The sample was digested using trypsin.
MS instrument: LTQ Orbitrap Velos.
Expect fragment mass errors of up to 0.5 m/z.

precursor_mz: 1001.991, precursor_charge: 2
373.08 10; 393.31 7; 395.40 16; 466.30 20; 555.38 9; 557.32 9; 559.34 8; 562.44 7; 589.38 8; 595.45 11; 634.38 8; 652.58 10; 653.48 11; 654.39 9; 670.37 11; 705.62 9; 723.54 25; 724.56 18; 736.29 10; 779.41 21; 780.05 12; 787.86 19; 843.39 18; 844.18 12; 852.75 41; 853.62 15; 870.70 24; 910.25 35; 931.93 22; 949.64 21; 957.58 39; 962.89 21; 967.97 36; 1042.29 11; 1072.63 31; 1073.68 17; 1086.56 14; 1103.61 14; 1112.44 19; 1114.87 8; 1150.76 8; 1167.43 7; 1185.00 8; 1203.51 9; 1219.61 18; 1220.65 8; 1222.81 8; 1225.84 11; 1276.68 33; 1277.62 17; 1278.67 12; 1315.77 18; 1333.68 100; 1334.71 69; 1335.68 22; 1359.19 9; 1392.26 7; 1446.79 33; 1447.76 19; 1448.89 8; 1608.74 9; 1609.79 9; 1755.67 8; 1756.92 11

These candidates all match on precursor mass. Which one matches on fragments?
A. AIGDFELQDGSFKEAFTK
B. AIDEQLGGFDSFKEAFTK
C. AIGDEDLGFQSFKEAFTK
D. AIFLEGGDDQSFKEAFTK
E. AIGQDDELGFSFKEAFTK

B
Matching b and y ions: 9 for A, 19 for B, 9 for C, 11 for D and 9 for E.

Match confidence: confident
Identified fragments:
395.40  y3
466.30  y4
557.32  b5
595.45  y5
653.48  b6-NH3
670.37  b6
723.54  y6
787.86  y14^2
852.75  y15^2
910.25  y16^2
957.58  y8
1072.63  y9
1073.68  y9 isotope
1219.61  y10
1220.65  y10 isotope
1276.68  y11
1277.62  y11 isotope
1315.77  y12-H2O
1333.68  y12
1334.71  y12 isotope
1446.79  y13
1447.76  y13 isotope
1608.74  b15
1609.79  b15 isotope